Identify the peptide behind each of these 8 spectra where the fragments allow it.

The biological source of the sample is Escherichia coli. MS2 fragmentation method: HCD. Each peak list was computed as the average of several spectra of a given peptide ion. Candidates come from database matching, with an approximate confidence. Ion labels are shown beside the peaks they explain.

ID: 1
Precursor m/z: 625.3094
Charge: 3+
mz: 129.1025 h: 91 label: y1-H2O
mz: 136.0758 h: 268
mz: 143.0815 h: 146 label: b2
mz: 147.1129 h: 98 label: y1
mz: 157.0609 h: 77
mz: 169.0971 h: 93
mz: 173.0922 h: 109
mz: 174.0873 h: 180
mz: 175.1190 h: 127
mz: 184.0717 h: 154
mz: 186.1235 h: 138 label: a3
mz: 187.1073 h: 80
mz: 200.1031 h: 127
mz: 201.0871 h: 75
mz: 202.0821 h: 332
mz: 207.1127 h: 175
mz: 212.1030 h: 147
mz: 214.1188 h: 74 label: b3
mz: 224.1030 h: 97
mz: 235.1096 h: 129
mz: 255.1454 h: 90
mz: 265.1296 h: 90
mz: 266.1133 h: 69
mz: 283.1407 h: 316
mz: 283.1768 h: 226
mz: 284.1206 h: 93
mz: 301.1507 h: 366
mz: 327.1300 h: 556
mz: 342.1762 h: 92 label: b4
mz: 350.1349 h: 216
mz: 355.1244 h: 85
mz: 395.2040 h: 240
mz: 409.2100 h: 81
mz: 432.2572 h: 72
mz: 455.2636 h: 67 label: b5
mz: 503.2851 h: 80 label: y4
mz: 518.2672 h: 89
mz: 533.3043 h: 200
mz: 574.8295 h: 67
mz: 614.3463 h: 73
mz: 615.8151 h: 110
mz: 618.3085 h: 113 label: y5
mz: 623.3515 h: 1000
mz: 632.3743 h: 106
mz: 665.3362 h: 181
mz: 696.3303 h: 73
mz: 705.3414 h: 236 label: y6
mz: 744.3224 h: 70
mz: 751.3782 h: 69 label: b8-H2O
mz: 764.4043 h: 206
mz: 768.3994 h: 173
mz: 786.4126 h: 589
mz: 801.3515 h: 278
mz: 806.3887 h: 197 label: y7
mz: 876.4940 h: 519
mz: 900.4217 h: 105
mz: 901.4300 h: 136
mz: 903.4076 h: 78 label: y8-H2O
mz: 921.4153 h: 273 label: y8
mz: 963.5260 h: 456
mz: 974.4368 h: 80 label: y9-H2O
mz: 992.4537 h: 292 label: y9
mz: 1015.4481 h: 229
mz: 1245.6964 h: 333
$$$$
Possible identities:
#1 AAAQLQQ[Deamidated]GLADTSDENLK [55%]
#2 AAAQLQ[Deamidated]QGLADTSDENLK [40%]

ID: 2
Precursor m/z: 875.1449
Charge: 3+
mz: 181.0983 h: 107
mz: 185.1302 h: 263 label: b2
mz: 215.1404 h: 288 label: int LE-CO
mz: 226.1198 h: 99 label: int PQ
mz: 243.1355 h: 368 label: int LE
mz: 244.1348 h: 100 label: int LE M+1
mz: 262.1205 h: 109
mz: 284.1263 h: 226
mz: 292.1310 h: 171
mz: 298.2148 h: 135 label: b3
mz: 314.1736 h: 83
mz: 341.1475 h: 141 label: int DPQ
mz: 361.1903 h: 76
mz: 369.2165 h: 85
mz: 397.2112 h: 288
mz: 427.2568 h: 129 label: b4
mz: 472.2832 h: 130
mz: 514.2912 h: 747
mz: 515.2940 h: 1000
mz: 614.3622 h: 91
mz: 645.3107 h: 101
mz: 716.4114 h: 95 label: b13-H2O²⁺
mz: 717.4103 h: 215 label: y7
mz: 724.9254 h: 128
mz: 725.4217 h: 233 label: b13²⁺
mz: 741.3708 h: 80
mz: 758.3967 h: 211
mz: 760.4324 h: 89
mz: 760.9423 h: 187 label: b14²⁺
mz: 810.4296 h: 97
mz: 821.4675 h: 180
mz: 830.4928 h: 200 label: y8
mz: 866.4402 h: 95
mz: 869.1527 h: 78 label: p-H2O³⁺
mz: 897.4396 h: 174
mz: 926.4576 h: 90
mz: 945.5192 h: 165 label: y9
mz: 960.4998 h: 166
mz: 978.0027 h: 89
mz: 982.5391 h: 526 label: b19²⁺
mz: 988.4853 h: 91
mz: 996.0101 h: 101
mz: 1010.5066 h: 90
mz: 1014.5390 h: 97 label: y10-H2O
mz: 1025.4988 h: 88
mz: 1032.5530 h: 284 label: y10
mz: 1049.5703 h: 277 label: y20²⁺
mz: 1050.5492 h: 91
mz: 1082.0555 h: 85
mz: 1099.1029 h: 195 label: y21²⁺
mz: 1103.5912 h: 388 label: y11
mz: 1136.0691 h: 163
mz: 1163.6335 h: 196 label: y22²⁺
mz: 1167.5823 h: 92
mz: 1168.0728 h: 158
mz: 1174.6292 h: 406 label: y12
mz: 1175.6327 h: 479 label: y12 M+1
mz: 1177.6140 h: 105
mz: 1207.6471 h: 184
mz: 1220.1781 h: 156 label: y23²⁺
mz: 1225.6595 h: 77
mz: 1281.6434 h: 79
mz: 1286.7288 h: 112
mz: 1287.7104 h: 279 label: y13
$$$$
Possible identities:
#1 ALLEVAN[Deamidated]RDPQKLAASDLGFALGPR [70%]
#2 ALLEVANRDPQ[Deamidated]KLAASDLGFALGPR [25%]

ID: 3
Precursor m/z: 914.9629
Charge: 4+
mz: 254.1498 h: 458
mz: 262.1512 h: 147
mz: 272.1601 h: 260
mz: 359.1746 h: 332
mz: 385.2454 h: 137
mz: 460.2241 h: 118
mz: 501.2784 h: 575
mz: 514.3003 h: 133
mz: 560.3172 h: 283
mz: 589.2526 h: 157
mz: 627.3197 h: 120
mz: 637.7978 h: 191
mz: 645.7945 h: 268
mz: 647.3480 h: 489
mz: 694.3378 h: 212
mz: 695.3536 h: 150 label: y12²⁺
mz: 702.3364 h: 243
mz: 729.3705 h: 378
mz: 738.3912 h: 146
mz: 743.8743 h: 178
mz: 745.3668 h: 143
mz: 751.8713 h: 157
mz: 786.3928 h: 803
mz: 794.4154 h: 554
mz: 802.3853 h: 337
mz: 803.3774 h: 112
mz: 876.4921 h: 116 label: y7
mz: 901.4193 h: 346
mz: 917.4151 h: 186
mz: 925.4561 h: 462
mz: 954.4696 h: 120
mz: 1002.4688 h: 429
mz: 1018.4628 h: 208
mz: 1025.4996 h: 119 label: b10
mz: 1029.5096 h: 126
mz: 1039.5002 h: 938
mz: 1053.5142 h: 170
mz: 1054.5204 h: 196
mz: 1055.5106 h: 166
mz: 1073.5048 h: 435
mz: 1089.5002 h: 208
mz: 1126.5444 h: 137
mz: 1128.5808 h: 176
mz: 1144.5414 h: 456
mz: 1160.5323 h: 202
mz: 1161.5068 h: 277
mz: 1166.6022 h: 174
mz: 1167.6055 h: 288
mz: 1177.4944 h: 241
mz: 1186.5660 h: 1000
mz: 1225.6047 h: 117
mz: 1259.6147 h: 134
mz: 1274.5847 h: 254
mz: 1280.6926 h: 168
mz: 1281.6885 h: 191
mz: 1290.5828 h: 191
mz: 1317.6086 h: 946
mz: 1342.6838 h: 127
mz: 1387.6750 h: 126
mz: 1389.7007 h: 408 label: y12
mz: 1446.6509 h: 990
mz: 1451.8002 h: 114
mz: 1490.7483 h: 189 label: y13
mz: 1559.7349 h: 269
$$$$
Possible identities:
#1 AM[Oxidation]PNTPALVNAGMTSVTPNALVTPEDTADVLNIFR [50%]
#2 AMPNTPALVNAGM[Oxidation]TSVTPNALVTPEDTADVLNIFR [5%]
#3 something unlisted [45%]

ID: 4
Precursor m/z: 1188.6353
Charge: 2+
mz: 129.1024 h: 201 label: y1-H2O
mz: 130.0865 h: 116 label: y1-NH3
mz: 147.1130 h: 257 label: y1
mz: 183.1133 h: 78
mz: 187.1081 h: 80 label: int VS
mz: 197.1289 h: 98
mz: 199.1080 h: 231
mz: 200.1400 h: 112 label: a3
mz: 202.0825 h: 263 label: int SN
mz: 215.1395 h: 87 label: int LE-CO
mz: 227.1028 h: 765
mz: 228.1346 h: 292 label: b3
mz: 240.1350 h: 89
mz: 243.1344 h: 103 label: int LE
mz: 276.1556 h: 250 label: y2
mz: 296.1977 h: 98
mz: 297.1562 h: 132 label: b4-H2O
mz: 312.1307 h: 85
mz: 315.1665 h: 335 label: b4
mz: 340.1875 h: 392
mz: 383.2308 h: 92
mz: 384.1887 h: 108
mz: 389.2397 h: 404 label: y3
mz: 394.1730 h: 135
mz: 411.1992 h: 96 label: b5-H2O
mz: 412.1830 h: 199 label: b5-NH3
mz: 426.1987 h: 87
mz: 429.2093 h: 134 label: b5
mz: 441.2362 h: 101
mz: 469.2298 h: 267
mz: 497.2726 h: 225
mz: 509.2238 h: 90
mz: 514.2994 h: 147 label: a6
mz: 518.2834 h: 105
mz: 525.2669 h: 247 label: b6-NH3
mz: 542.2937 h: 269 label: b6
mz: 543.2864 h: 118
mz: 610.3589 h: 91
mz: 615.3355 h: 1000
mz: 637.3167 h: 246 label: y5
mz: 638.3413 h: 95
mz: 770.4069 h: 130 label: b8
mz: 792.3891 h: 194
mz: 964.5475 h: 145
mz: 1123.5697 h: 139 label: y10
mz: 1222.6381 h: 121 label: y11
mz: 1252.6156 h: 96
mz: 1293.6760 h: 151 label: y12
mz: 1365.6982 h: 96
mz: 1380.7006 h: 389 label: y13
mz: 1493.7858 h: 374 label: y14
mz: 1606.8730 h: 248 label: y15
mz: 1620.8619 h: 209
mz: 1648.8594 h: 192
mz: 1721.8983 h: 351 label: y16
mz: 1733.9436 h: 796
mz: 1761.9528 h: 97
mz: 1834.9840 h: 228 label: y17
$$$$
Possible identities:
#1 AGVSNLLDILSAVTGQSIPELEK with a sodium ion in place of a proton (+21.982 Da) (unlocalised) [99%]

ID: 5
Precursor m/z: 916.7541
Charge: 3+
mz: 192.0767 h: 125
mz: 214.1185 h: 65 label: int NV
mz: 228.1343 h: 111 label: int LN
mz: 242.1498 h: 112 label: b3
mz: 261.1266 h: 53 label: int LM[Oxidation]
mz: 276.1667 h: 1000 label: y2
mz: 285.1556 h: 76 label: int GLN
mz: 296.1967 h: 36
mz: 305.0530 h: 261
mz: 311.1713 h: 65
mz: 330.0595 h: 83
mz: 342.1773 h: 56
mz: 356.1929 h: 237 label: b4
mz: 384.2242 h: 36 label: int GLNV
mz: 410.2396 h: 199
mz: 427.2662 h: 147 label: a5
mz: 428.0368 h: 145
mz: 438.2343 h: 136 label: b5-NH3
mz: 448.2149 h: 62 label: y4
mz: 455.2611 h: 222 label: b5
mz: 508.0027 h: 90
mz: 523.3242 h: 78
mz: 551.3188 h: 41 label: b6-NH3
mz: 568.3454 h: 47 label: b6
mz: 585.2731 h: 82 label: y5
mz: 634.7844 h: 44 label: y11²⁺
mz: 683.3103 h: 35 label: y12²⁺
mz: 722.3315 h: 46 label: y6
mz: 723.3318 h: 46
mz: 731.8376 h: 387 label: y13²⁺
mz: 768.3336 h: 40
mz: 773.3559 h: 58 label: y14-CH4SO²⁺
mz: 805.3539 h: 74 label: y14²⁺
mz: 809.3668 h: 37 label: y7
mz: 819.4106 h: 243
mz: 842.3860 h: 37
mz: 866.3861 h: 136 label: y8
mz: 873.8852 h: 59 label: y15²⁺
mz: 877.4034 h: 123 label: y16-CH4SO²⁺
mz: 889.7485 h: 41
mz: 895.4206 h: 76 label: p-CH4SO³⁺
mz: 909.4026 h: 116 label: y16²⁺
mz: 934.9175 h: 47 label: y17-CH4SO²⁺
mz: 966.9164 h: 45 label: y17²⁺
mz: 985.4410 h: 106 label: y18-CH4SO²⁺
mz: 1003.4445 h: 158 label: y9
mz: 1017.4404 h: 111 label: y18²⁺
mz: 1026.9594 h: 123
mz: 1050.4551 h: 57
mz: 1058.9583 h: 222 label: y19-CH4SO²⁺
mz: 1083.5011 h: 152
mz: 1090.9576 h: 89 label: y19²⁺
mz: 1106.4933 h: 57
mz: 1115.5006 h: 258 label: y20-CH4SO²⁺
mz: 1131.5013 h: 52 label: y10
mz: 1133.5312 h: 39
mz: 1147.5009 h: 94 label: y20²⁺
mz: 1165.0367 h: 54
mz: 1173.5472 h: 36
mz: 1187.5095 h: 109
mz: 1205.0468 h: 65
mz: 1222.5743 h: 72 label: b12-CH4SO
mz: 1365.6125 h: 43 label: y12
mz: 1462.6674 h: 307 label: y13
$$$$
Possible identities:
#1 AGLNVLM[Oxidation]TDAHM[Oxidation]PPHQHGSHHGDTR [99%]
PTMs: oxidation on M7 and oxidation on M12; Order not fixed by the main ion series: A1-L3, G22-D23, T24-R25

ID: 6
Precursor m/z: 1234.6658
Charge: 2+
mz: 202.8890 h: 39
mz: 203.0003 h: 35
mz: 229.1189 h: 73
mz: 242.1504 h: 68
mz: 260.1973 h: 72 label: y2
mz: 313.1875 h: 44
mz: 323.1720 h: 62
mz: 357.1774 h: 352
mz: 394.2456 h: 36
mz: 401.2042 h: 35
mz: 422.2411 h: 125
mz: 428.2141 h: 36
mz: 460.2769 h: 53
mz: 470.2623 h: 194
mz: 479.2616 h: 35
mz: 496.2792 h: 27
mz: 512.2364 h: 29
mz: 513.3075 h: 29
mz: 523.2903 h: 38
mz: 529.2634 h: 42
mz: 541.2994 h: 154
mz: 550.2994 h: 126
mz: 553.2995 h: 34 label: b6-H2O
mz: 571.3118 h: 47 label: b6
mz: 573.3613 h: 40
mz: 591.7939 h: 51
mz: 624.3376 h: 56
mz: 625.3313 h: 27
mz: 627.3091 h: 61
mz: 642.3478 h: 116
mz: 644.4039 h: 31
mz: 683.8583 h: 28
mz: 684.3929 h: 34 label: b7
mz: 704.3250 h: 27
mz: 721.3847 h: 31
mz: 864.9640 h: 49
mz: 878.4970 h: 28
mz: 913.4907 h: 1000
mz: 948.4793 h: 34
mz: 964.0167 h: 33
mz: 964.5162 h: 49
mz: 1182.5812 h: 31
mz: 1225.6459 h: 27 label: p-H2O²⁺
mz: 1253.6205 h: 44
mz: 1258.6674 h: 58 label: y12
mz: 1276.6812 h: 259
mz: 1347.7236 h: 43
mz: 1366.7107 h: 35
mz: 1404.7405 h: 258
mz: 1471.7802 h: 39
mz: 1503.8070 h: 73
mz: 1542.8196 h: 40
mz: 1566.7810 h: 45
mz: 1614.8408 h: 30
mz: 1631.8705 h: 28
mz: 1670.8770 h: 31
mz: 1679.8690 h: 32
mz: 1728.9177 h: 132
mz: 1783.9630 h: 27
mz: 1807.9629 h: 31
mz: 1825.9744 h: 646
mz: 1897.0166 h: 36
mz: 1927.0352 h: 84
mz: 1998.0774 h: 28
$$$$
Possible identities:
#1 ALADTVLLQAN[Deamidated]VTANDAQDVALLK [40%]
#2 ALADTVLLQ[Deamidated]ANVTANDAQDVALLK [15%]
#3 QLFVNTLQEKGANRDFSFIIK [15%]
#4 something unlisted [30%]

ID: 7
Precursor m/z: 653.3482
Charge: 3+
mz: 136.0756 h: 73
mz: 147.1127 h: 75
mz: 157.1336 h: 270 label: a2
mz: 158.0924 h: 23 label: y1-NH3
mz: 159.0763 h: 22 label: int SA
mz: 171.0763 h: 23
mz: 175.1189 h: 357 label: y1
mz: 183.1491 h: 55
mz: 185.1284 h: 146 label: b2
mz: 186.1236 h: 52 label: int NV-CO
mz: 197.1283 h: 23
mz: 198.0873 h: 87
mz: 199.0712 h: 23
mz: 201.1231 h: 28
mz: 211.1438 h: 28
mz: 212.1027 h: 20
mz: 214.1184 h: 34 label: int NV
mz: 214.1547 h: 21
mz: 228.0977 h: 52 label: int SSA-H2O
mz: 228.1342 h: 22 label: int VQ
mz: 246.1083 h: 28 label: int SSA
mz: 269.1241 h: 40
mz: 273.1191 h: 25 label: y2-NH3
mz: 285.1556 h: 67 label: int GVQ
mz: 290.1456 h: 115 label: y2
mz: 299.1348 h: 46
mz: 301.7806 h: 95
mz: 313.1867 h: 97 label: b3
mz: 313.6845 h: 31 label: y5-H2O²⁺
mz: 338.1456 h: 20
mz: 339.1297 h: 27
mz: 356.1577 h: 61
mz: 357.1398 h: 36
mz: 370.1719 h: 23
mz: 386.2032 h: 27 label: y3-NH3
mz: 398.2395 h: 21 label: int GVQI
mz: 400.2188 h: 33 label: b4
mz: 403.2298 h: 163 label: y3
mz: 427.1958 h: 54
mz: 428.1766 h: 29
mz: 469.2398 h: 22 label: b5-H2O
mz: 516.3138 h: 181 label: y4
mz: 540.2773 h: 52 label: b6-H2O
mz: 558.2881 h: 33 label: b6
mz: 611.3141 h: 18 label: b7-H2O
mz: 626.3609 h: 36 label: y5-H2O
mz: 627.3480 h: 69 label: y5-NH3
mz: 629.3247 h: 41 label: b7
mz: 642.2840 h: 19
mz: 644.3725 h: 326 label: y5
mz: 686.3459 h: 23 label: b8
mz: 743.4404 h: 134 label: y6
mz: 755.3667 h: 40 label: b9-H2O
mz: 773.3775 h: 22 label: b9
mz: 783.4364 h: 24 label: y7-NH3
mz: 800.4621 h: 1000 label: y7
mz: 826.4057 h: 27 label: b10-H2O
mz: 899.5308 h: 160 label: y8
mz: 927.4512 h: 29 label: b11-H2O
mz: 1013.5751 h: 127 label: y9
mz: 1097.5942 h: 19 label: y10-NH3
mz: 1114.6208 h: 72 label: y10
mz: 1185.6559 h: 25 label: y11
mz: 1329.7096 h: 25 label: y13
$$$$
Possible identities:
#1 ALQSSAAGSATNVGVQILDR [99%]
PTMs: none; Order not fixed by the main ion series: A1-L2, S5-A6

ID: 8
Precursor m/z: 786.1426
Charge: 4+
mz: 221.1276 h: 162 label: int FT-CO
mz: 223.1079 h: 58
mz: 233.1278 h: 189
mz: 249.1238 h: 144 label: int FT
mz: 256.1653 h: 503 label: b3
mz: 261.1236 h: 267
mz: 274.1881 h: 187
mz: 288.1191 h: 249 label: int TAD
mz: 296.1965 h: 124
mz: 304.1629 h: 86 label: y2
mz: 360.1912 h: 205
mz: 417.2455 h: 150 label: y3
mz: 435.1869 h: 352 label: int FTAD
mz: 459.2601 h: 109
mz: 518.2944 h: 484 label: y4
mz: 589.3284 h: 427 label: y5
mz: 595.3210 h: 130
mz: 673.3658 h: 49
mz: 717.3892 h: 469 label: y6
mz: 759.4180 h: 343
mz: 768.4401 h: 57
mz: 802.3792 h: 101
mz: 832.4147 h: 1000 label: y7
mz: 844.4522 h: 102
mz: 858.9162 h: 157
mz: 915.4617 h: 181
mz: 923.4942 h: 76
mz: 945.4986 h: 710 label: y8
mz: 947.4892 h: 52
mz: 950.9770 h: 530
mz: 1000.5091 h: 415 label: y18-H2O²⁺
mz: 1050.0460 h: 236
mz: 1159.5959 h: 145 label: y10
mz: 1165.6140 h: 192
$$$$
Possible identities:
#1 ALAAGYNPQTHPDDIVFTADVIDQATLER [90%]
PTMs: none; Order not fixed by the main ion series: A1-A3, A4-A19, D20-V21, E28-R29